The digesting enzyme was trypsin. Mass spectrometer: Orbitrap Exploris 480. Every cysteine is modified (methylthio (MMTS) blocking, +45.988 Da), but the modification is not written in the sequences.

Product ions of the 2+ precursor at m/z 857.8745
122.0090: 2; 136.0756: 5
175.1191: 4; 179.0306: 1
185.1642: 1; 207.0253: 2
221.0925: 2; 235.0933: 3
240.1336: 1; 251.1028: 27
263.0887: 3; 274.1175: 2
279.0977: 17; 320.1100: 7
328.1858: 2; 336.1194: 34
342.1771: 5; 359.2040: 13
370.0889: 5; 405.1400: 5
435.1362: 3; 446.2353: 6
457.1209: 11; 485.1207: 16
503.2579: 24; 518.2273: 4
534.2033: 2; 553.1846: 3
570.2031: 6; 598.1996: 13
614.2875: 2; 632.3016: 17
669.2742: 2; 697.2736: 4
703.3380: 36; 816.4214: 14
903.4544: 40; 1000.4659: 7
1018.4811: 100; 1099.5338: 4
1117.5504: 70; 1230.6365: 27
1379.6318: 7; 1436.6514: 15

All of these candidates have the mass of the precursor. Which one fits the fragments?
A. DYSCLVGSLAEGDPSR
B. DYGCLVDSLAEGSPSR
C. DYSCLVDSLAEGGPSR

The answer is B, DYGCLVDSLAEGSPSR. Tally of matched b and y ions: 4 for A, 18 for B and 4 for C.

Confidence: very high
What each peak is: 136.0756 imm Y, 175.1191 y1, 179.0306 int. GC-CO, 207.0253 int. GC, 221.0925 int. YG, 235.0933 int. CL-CO, 251.1028 a2, 263.0887 int. CL, 279.0977 b2, 320.1100 int. GCL, 328.1858 int. LVD, 336.1194 b3, 342.1771 y3-NH3, 359.2040 y3, 370.0889 int. YGC, 446.2353 y4, 457.1209 a4, 485.1207 b4, 503.2579 y5, 570.2031 a5, 598.1996 b5, 614.2875 y6-H2O, 632.3016 y6, 669.2742 a6, 697.2736 b6, 703.3380 y7, 816.4214 y8, 903.4544 y9, 1000.4659 y10-H2O, 1018.4811 y10, 1099.5338 y11-H2O, 1117.5504 y11, 1230.6365 y12, 1379.6318 y13, 1436.6514 y14